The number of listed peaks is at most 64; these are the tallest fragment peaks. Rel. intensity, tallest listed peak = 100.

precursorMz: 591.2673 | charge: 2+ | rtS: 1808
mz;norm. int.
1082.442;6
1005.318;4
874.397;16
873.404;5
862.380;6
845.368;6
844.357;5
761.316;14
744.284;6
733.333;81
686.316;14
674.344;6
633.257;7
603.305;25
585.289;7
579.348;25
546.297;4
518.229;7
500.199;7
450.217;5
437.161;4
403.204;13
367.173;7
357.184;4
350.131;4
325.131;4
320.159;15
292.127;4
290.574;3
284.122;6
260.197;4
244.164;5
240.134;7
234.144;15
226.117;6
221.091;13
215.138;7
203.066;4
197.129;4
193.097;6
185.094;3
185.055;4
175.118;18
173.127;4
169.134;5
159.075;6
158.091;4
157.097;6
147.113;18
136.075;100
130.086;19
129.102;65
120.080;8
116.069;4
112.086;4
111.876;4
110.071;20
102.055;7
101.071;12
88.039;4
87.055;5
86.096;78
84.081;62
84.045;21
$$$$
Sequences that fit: {"VGYEPGESESK": 0.99}
Mods: none
Calculated monoisotopic mass: 1180.5248 Da
Precursor error: -4.0 ppm
Intensity explained: 52%
Bond coverage: 6 of 10
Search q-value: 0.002
Measured neutral mass: 1180.520 Da
Order not shown by the fragments: V1-G2, P5-E7, S8-E9
Annotated peaks:
* 147.113 = y1
* 234.144 = y2
* 450.217 = y4
* 733.333 = y7
* 367.173 = y7^2+
* 862.380 = y8
* 157.097 = b2
* 320.159 = b3
* 130.086 = y1-NH3
* 844.357 = y8-H2O
* 129.102 = a2
* 284.122 = int. EPG
* 350.131 = int. GYE
* 500.199 = int. PGESE
* 84.045 = immonium E-H2O
* 84.081 = immonium K-NH3
* 102.055 = immonium E
* 136.075 = immonium Y

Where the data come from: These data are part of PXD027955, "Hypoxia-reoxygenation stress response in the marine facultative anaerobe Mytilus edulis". The sample material stems from Mytilus edulis. Conditions of this sample: material: digestive gland mitochondria; extract: phosphoprotein enrichment; treatment: normoxic control. Proteolysis was carried out with trypsin. Recorded on Q Exactive.